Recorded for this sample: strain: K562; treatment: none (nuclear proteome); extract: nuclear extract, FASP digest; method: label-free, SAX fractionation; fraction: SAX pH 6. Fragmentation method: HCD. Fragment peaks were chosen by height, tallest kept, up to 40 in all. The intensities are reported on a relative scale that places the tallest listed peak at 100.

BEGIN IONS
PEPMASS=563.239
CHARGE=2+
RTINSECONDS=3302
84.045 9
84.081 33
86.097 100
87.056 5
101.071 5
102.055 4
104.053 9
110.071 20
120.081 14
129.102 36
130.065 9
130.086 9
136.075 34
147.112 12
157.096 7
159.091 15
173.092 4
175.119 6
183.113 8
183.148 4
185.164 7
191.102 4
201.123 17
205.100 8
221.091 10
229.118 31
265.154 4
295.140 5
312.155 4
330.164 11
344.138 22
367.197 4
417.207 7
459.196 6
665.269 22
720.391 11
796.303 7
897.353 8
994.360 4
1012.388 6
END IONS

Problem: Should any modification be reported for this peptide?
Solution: None.

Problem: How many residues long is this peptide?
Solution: 10 amino acid residues.

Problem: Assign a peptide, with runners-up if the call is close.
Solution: IDTMGTYHGM
Probability: 0.99

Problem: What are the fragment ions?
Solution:
  86.097 immonium L/I
  104.053 immonium M
  110.071 immonium H
  136.075 immonium Y
  201.123 a2
  229.118 b2
  312.155 b3-H2O
  330.164 b3
  344.138 y3
  459.196 internal GTYH
  665.269 y6
  796.303 y7
  897.353 y8
  994.360 y9-H2O
  1012.388 y9

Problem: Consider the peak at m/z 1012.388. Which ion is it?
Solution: The annotation at m/z 1012.388 is y9, which stands for the last 9 residues (DTMGTYHGM), charge 1+.

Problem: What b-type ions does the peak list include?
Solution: b2 and b3.